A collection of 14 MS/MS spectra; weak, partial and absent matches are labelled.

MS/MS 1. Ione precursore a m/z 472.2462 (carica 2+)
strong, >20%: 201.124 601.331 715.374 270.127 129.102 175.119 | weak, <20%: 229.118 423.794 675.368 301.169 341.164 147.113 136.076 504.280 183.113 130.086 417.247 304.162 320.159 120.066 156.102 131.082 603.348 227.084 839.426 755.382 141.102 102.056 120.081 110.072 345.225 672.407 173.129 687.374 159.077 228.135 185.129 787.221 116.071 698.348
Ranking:
* DINPSLER, 98%
Bond coverage: 6 of 7
Taxon: Burkholderia thailandensis
Identified fragments: 102.056 = immonium E | 175.119 = y1 | 201.124 = a2 | 228.135 = int IN | 229.118 = b2 | 301.169 = y5^2 | 304.162 = y2 | 417.247 = y3 | 504.280 = y4 | 601.331 = y5 | 698.348 = y6-NH3 | 715.374 = y6

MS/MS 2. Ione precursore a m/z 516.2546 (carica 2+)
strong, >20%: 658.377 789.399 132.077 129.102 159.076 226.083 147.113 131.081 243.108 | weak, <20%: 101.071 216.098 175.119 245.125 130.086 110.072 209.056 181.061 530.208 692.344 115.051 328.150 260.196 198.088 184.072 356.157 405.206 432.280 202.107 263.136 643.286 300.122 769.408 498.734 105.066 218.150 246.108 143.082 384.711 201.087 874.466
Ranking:
* NQPSDTELK, 80%
Identified fragments: 101.071 = immonium Q | 129.102 = y1-H2O | 130.086 = y1-NH3 | 147.113 = y1 | 226.083 = b2-NH3 | 243.108 = b2 | 260.196 = y2 | 530.208 = int PSDTE | 692.344 = y6 | 789.399 = y7

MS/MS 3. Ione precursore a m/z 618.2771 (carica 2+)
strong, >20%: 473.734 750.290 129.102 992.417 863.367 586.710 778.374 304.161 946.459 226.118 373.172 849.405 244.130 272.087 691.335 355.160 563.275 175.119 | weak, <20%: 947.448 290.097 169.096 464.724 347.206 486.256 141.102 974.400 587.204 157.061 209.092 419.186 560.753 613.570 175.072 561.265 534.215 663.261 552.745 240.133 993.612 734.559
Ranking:
* DKEISEDDER, 90%
Bond coverage: 8 of 9
Taxon: Burkholderia thailandensis
Identified fragments: 175.119 = y1 | 226.118 = b2-H2O | 244.130 = b2 | 304.161 = y2 | 355.160 = b3-H2O | 373.172 = b3 | 419.186 = y3 | 486.256 = b4 | 534.215 = y4 | 663.261 = y5 | 750.290 = y6 | 863.367 = y7 | 974.400 = y8-H2O | 992.417 = y8

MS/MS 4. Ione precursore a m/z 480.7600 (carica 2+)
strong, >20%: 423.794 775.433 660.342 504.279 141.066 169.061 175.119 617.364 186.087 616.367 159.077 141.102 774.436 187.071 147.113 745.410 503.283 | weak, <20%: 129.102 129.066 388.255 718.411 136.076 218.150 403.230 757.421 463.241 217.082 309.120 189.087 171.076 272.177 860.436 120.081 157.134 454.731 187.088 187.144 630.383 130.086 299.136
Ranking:
* GQGTLTLDR, 99%
Bond coverage: 6 of 8
Taxon: Burkholderia thailandensis
Identified fragments: 169.061 = b2-NH3 | 175.119 = y1 | 186.087 = b2 | 187.088 = b2 M+1 | 403.230 = y3 | 504.279 = y4 | 617.364 = y5 | 718.411 = y6 | 757.421 = y7-H2O | 775.433 = y7

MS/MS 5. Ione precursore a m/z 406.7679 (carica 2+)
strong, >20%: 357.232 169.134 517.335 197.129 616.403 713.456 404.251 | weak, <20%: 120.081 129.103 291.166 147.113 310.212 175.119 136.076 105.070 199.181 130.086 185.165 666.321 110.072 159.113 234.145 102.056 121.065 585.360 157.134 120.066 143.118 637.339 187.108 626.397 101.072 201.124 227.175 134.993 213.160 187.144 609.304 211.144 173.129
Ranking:
* VPVILGSK, 99%
Bond coverage: 7 of 7
Taxon: Burkholderia thailandensis
Identified fragments: 129.103 = y1-H2O | 130.086 = y1-NH3 | 147.113 = y1 | 169.134 = a2 | 185.165 = int VI-CO | 197.129 = b2 | 199.181 = int IL-CO | 213.160 = int VI | 227.175 = int IL | 234.145 = y2 | 291.166 = y3 | 310.212 = int PVI | 357.232 = y7^2 | 404.251 = y4 | 517.335 = y5 | 616.403 = y6 | 713.456 = y7

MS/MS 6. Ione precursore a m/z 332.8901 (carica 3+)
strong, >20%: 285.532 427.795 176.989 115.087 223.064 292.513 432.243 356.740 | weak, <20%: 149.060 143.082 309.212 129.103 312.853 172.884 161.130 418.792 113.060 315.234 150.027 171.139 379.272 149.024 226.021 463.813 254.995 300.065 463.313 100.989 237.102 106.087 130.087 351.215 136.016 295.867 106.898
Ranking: unknown

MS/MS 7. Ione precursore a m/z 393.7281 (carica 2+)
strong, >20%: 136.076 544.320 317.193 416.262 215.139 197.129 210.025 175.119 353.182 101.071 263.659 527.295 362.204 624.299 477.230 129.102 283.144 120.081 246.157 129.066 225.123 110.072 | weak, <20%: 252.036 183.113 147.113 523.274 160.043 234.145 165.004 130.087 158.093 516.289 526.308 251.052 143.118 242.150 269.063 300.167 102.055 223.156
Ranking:
* EIQVAAR, 95%
Bond coverage: 5 of 6
Taxon: Burkholderia thailandensis
Identified fragments: 101.071 = immonium Q | 102.055 = a1 | 158.093 = y1-NH3 | 175.119 = y1 | 215.139 = a2 | 225.123 = b2-H2O | 242.150 = int IQ | 246.157 = y2 | 300.167 = y3-NH3 | 317.193 = y3 | 353.182 = b3-H2O | 416.262 = y4 | 527.295 = y5-NH3 | 544.320 = y5

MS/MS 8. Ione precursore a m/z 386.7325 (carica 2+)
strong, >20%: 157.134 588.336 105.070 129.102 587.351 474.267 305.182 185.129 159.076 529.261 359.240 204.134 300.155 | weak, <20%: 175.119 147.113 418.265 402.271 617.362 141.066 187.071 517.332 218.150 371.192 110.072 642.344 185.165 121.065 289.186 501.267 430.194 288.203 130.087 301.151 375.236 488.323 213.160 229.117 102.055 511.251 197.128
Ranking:
* ALADLAAK, 85%
Bond coverage: 5 of 7
Taxon: Burkholderia thailandensis
Identified fragments: 129.102 = y1-H2O | 130.087 = y1-NH3 | 147.113 = y1 | 157.134 = a2 | 185.129 = b2 | 218.150 = y2 | 289.186 = y3 | 300.155 = int LAD | 371.192 = b4 | 402.271 = y4 | 588.336 = y6

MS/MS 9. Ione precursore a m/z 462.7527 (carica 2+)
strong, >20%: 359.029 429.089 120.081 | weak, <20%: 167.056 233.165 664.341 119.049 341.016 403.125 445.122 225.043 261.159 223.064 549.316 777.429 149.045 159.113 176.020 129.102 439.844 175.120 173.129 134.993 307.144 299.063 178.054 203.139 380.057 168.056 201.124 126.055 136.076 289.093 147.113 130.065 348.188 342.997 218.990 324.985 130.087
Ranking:
* FLDLNFR, 60%
Identified fragments: 120.081 = immonium F | 175.120 = y1 | 233.165 = a2 | 261.159 = b2 | 348.188 = a3 | 549.316 = y4 | 664.341 = y5 | 777.429 = y6

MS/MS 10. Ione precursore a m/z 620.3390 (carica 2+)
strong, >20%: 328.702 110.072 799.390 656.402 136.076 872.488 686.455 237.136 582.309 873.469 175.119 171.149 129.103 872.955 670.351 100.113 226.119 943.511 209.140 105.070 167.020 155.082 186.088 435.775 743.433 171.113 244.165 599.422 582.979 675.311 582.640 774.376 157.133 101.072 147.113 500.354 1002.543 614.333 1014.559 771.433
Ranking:
* GPAAATVELSAPR, 95%
Bond coverage: 6 of 12
Taxon: Burkholderia thailandensis
Identified fragments: 155.082 = b2 | 175.119 = y1 | 226.119 = b3 | 771.433 = y7 | 872.488 = y8 | 943.511 = y9 | 1014.559 = y10

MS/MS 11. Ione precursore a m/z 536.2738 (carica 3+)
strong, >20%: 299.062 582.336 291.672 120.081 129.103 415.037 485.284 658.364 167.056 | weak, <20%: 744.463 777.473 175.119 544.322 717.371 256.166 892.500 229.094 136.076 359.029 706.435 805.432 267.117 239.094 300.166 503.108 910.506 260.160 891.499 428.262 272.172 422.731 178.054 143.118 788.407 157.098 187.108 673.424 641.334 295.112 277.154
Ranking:
* M(+15.99)KQPSDVFNGLQAR, 90%
Bond coverage: 4 of 13
Taxon: Burkholderia thailandensis
Identified fragments: 120.081 = immonium F | 175.119 = y1 | 544.322 = y5 | 641.334 = y6-NH3 | 658.364 = y6 | 788.407 = y7-NH3 | 805.432 = y7

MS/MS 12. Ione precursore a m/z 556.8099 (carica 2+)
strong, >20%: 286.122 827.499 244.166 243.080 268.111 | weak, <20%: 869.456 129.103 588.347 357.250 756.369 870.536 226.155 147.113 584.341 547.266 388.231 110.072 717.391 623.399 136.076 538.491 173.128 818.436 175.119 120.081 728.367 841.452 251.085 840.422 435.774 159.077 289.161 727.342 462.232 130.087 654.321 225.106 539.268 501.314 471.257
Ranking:
* TVQLVNEPGR, 25%
* AAADAAGAKAAPK, 10%
The evidence is split between these peptides.
Identified fragments for the leading candidate: 173.128 = a2 | 175.119 = y1 | 654.321 = y6-NH3

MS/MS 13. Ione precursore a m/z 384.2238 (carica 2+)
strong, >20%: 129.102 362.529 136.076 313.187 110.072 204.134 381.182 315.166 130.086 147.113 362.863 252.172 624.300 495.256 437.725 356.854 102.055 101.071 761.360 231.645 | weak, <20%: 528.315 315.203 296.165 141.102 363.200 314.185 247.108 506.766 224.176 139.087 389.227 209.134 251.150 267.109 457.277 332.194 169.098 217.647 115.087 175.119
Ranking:
* AAPAAAPAK, 90%
Bond coverage: 5 of 8
Taxon: Burkholderia thailandensis
Identified fragments: 115.087 = a2 | 129.102 = y1-H2O | 130.086 = y1-NH3 | 147.113 = y1 | 313.187 = y7^2 | 315.203 = y3 | 457.277 = y5 | 528.315 = y6

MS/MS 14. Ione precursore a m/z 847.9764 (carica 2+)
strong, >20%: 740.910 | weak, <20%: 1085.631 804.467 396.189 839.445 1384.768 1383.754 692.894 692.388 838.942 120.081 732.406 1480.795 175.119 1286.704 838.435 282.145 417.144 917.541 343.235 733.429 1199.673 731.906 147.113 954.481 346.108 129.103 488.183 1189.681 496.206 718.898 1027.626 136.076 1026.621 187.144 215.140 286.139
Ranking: unidentified

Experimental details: Organisms in this study: Homo sapiens and Burkholderia thailandensis. Digestion was done with trypsin. The mass spectrometer was Q Exactive.